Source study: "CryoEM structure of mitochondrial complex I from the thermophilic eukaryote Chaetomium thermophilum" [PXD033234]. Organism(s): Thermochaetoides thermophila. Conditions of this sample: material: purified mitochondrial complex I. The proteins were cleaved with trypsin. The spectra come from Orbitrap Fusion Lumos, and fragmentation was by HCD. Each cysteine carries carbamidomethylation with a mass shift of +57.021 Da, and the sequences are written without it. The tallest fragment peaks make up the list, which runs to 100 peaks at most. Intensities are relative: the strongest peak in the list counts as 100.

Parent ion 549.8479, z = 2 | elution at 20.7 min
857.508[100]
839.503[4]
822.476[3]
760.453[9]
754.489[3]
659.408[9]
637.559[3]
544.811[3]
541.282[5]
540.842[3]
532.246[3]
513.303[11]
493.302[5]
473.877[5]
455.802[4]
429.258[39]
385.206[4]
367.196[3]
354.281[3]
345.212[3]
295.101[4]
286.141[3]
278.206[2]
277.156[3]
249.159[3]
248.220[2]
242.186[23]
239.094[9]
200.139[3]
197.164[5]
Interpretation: LKPTSVKPTK (confidence 99%)
Theoretical neutral mass: 1097.6808 Da; Precursor mass error: +0.4 ppm; Matched intensity: 76%; Protein: Aminopeptidase-like protein (CTHT_0065300, G0SG74); Residues: 141-150; Precursor neutral mass: 1097.681 Da
Explained peaks:
242.19	b2
286.14	internal PTS
345.21	y3
385.21	internal PTSV
429.26	y8^2+
493.30	y9^2+
513.30	internal PTSVK
540.84	precursor-18^2+
659.41	y6
760.45	y7
839.50	y8-18
857.51	y8